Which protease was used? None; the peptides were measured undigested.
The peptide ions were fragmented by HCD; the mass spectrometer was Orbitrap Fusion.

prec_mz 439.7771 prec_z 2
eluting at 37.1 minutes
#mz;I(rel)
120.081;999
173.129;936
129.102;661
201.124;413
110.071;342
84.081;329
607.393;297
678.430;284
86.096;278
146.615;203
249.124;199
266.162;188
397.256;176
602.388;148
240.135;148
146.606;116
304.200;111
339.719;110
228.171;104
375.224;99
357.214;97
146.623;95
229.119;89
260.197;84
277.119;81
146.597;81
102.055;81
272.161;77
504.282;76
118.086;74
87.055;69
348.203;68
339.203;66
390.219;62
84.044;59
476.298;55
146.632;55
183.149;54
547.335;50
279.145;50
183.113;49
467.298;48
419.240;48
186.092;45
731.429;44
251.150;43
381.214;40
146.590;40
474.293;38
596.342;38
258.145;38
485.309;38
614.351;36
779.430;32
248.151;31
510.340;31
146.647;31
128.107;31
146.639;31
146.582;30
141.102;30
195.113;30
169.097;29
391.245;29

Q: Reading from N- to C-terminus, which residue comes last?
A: L/I = leucine or isoleucine.

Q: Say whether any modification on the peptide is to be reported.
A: Nope.

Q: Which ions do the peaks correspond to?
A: 84.08 immonium K-NH3, 86.10 immonium L/I, 110.07 immonium H, 173.13 a2, 183.11 b2-H2O, 201.12 b2, 260.20 y2, 272.16 b3, 304.20 y5 2+, 339.72 y6 2+, 348.20 int(PIH), 397.26 y3, 419.24 int(APIH), 476.30 int(PIHK), 510.34 y4, 607.39 y5, 678.43 y6

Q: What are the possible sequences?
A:
- SLAPIHKL 98%

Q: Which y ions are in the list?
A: y2, y3, y4, y5 and y6.

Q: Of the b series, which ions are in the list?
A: b2 and b3.

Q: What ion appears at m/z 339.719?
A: The peak at m/z 339.719 belongs to y6 2+, i.e. the last 6 residues (APIHKL), charge 2+.

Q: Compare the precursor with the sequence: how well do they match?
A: The m/z should be 439.7765 in theory, so the error is +1.3 ppm.